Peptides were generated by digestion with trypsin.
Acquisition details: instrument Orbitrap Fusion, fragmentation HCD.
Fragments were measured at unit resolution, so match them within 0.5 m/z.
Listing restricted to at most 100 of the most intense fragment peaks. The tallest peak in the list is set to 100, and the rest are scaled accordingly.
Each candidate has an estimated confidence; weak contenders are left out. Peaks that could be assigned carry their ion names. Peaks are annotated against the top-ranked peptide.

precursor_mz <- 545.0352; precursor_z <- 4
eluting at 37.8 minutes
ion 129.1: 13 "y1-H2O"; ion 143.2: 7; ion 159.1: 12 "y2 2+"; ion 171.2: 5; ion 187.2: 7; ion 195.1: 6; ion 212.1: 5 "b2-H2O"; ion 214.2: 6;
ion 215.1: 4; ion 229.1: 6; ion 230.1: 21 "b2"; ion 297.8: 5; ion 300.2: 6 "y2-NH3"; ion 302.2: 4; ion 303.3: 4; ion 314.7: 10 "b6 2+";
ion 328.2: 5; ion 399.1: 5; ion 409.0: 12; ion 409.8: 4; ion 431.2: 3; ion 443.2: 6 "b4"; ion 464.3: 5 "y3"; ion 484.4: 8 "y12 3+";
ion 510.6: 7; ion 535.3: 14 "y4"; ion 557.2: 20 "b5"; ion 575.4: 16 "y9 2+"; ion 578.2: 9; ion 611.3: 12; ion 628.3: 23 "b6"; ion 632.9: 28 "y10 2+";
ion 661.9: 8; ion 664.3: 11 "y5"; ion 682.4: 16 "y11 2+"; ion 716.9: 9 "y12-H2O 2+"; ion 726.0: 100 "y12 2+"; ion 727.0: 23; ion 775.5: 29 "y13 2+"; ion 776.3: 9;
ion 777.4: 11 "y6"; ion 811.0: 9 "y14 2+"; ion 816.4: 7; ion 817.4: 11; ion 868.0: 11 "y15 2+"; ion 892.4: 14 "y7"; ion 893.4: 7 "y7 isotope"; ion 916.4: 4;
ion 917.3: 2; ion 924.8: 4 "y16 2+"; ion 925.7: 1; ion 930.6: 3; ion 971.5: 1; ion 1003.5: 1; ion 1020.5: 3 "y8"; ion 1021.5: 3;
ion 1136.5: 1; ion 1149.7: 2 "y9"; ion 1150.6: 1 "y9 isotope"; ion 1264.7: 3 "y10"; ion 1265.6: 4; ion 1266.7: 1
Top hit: TQVNNAVSVDEKDIEAFK[+42.0106]K 90%
Modifications: acetylation on K18; Molecular formula: C94H153N25O34; Precursor error: +4.8 ppm; Explained intensity: 68%; Cleavages seen: 16 of 18; Precursor neutral mass: 2176.112 Da; Order taken from the database: T1-Q2, K18-K19